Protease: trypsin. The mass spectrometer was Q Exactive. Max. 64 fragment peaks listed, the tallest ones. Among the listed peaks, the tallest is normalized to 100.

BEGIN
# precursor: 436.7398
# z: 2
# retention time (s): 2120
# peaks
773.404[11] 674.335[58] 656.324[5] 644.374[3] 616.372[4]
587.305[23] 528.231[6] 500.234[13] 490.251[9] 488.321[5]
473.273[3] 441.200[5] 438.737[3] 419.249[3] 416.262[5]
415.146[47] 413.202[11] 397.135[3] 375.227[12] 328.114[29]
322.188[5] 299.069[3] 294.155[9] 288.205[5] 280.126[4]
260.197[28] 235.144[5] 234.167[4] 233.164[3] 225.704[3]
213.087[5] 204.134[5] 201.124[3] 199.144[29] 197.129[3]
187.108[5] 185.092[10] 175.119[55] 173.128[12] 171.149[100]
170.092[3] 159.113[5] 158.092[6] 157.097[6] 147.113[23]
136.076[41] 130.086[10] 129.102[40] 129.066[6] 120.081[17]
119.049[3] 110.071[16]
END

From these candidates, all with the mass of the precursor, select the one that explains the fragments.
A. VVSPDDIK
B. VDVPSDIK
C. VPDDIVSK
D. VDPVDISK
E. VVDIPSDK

A: VVSPDDIK.

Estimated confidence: very high, 99%
Annotation: y1 = 147.113 | y2 = 260.197 | y3 = 375.227 | y4 = 490.251 | y5 = 587.305 | y5^2 = 294.155 | y6 = 674.335 | y7 = 773.404 | b2 = 199.144 | y1-18 = 129.102 | y1-17 = 130.086 | y6-18 = 656.324 | a2 = 171.149 | SP-28 internal = 157.097 | VS-28 internal = 159.113 | SP internal = 185.092 | VS internal = 187.108 | PD internal = 213.087 | PDD internal = 328.114 | SPDD internal = 415.146 | PDDI internal = 441.200